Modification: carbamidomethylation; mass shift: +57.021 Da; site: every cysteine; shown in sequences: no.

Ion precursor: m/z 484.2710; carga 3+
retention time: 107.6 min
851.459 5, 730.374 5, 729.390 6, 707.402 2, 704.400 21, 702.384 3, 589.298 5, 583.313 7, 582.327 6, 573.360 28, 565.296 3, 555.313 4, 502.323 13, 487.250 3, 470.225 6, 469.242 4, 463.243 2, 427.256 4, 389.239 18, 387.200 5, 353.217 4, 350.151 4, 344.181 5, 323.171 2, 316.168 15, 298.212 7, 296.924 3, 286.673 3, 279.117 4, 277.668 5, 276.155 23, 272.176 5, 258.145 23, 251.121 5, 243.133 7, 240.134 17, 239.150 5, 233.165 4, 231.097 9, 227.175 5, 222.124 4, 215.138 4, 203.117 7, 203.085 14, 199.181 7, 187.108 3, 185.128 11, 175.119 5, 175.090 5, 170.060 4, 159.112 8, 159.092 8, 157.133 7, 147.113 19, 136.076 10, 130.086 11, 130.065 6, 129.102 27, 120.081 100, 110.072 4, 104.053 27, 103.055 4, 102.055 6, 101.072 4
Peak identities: 147.113 y1 +K; 276.155 y2 +E; 389.239 y3 +I; 502.323 y4 +L; 573.360 y5 +A; 704.400 y6 +M; 487.250 b4; 129.102 y1-H2O; 130.086 y1-NH3; 258.145 y2-H2O; 239.150 b2-H2O; 240.134 b2-NH3; 120.081 b2-H2O++; 469.242 b4-H2O; 470.225 b4-NH3; 582.327 b5-H2O; 583.313 b5-NH3; 729.390 b6-H2O; 730.374 b6-NH3; 101.072 a1; 157.133 int(AL-CO); 175.090 int(MA-CO); 185.128 int(AL); 199.181 int(LI-CO); 203.085 int(MA); 215.138 int(EL-CO); 227.175 int(LI); 231.097 int(TE); 243.133 int(EL); 251.121 int(FM-CO); 279.117 int(FM); 298.212 int(ALI); 316.168 int(MAL); 344.181 int(TEL); 350.151 int(FMA); 427.256 int(ALIE); 102.055 imm E; 104.053 imm M
Shortlist:
1) QKTELFMALIEK - 99%
PTMs: none | Calculated monoisotopic mass: 1449.7901 Da | Intensity explained: 81% | Residues the ladder does not order: Q1-E4, L5-F6

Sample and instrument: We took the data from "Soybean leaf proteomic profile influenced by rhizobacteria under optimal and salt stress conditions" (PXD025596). The sample material stems from Glycine max. Recorded for this sample: material: leaf; setting: growth chamber, vermiculite; time: 28 days after planting. Enzymatic digestion was performed using trypsin. What were the spectra measured on? Q Exactive HF.